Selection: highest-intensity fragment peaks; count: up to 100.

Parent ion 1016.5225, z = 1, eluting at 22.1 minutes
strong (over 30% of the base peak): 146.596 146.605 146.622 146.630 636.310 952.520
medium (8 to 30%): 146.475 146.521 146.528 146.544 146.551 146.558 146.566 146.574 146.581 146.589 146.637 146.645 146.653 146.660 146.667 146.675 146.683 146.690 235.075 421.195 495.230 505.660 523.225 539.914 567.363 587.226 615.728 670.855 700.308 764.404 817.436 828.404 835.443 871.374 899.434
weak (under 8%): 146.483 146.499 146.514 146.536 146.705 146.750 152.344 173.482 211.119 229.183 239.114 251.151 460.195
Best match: SM(+15.99)NTHLKAV, probability 0.90
Modified residues: oxidation on M2; Theoretical neutral mass: 1015.5121 Da; Error: +3.1 ppm; Share of listed intensity explained: 29%; Protein: Small nuclear ribonucleoprotein Sm D1 (SNRPD1, P62314); Position in protein: 35-43; Protein's organism: Homo sapiens; Measured neutral mass: 1015.515 Da; Order not shown by the fragments: S1-M2, N3-T4
Fragment matches: [(235.075, "b2"), (523.225, "b5-CH4SO"), (567.363, "y5"), (587.226, "b5"), (636.310, "b6-CH4SO"), (700.308, "b6"), (764.404, "b7-CH4SO"), (828.404, "b7"), (835.443, "b8-CH4SO"), (899.434, "b8"), (952.520, "precursor-CH4SO")]

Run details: organism=Homo sapiens. The sample: run type: fraction series; strain: SK-N-MC expressing HLA-A*02:01; material: cells; health: Ewing sarcoma; treatment: untreated; extract: HLA class I peptides (bb7.2 immunoprecipitation); fraction: 3. Enzyme field: none; sample not digested. The measurements were made on Orbitrap Fusion.